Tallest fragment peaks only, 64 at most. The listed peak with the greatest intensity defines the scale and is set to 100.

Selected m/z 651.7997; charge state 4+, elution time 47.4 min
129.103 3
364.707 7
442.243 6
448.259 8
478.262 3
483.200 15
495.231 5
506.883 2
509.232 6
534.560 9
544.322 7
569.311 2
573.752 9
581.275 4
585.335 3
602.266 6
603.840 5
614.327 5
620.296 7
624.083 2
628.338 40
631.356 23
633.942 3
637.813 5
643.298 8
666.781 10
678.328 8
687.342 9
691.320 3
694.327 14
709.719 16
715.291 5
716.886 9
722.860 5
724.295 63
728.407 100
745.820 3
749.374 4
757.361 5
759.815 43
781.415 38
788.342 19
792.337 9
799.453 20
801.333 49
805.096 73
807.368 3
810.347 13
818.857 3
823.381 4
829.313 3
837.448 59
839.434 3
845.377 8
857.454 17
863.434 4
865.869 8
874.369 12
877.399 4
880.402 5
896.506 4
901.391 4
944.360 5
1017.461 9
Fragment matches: 544.322 [y5], 631.356 [y6], 728.407 [y7], 364.707 [y7^2], 857.454 [y8], 442.243 [b4], 694.327 [b6], 823.381 [b7], 880.402 [b8], 1017.461 [b9], 509.232 [b9^2], 573.752 [b10^2], 602.266 [b11^2], 666.781 [b12^2], 724.295 [b13^2], 483.200 [b13^3], 759.815 [b14^2], 506.883 [b14^3], 810.347 [b15^2], 874.369 [b16^2], 614.327 [y6-17], 839.434 [y8-18], 715.291 [b13-18^2], 801.333 [b15-18^2], 865.869 [b16-17^2]
Interpretation: GRLDHDEGHEGEDATQEPSGVNVR (prob. 99%)
Molecular formula: C104H162N36O43
Error: +3.9 ppm
Explained intensity: 51%
Protein match: Family A protein (TGRH88_065530, A0A7J6JW23)
Position in protein: 292-315

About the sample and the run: Species listed for the study: Homo sapiens and Toxoplasma gondii RH. The protease here was trypsin. Recorded on Q Exactive HF.